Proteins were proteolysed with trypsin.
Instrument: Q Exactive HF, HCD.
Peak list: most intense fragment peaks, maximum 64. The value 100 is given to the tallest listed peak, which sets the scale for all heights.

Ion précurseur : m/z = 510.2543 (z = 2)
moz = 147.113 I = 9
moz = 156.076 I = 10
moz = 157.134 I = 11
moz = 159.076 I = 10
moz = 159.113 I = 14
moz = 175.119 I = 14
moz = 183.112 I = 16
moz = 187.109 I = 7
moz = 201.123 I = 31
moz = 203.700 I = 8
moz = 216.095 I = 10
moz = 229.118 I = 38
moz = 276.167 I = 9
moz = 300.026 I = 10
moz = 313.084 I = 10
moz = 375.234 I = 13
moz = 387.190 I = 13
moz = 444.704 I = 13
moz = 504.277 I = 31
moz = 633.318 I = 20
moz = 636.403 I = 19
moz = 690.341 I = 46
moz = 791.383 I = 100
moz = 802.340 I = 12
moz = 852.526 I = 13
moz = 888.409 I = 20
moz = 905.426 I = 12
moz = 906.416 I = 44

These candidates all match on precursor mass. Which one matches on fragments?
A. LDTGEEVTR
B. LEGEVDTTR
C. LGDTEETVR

Candidate A. Number of matched b and y ions: 10 for A, 3 for B and 6 for C.

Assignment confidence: 0.99
Annotation:
internal TG 159.076
y1 175.119
a2 201.123
b2 229.118
y2 276.167
y3 375.234
b4 387.190
y8-H2O^2 444.704
y4 504.277
y5 633.318
y6 690.341
y7 791.383
y8-H2O 888.409
y8 906.416